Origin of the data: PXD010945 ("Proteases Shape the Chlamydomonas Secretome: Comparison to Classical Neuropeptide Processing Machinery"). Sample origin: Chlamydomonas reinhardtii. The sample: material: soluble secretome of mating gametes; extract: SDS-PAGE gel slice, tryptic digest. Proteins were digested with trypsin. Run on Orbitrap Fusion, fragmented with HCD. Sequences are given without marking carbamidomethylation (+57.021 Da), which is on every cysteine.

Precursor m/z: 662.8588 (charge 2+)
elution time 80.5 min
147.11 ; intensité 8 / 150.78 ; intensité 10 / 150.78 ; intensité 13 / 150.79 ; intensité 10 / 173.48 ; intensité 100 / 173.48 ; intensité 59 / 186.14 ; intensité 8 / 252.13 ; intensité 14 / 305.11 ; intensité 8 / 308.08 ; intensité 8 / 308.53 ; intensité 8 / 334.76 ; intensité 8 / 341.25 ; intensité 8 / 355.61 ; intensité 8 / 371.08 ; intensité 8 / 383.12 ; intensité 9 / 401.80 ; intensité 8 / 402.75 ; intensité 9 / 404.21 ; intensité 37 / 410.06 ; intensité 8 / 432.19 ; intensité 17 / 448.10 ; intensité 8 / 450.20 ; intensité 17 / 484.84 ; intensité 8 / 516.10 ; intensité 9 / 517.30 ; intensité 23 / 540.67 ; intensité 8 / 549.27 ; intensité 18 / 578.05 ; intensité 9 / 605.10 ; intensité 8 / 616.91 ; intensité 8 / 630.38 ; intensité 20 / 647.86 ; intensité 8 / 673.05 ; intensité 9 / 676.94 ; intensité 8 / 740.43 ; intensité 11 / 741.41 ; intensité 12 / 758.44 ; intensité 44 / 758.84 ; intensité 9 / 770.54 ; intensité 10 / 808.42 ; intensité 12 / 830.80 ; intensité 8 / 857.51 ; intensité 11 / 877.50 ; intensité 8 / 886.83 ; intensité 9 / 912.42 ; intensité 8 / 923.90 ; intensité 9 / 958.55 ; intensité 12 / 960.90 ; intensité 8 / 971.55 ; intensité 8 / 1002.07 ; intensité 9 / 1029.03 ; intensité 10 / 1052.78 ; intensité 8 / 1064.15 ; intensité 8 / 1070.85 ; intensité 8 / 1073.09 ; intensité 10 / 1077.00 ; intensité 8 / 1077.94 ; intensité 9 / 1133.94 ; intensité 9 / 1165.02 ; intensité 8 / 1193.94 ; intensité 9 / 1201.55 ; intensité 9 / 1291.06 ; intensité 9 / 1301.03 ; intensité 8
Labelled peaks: 147.11 y1; 404.21 y4; 517.30 y5; 630.38 y6; 758.44 y7; 857.51 y8; 958.55 y9; 808.42 b8; 740.43 y7-H2O; 741.41 y7-NH3; 450.20 b5-H2O; 549.27 b6-H2O; 252.13 a3
Top candidate: [Gln->pyro-Glu]-QPASTVQILGAEK
How sure: confident
Theoretical neutral mass: 1323.7034 Da | Precursor mass error: -0.3 ppm | Organism: Chlamydomonas reinhardtii | Measured neutral mass: 1323.703 Da